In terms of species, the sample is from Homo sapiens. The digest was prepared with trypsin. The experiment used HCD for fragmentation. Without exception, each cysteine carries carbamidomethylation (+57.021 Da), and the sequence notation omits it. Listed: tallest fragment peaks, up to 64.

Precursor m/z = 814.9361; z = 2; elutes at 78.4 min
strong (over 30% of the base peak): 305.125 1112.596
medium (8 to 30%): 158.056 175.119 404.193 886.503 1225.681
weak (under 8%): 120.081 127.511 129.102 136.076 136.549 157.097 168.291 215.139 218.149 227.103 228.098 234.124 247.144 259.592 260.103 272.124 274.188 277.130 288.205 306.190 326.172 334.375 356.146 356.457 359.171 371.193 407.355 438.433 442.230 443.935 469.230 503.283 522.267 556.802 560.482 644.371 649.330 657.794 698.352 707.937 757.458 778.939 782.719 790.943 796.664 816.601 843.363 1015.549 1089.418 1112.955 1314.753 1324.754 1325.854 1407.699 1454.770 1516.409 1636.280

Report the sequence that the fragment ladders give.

For precursor m/z 814.9361 and charge 2+: neutral mass 1627.858 Da.

y-ion ladder, read starting at the C-terminus, from H2O plus a proton (19.018):
y1 175.119: +156.101 = R
y2 274.188: +99.069 = V
y? 644.371: +370.183 = an unread stretch
y? 757.458: +113.087 = L/I
y? 886.503: +129.045 = E
y? 1015.549: +129.046 = E
y? 1112.596: +97.047 = P
y? 1225.681: +113.085 = L/I
y? 1324.754: +99.073 = V
What remains between the final y ion and the whole peptide (MH+)? 304.11 = an unread stretch

b-ion series, N-terminus onward, starting at 1.007 (a proton):
b1 158.056: +157.049 = N with the terminal +43.01
b2 305.125: +147.069 = F
b3 404.193: +99.068 = V

Partial sequence: [Carbamyl]-NFVLPEEL[gap 370.183]VR. Mass does not tell L from I, so L stands for either.

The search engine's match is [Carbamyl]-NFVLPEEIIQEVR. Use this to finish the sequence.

370.183 = IQE (calculated 370.185)
Its calculated mass is 1627.857 Da, and the precursor gives 1627.858.

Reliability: very strong
Peak identities: y1+ +R (175.12); y2+ +V (274.19); y5+ +IQE (644.37); y6+ +I (757.46); y7+ +E (886.50); y8+ +E (1015.55); y9+ +P (1112.60); y9++ (556.80); y10+ +L (1225.68); y11+ +V (1324.75); b1+ +[Carbamyl]-N (158.06); b2+ +F (305.13); b3+ +V (404.19); a2+ (277.13); internal-PE (227.10); internal-FV (247.14); internal-PEE (356.15); internal-IQE (371.19); internal-LPEE (469.23); F immonium (120.08)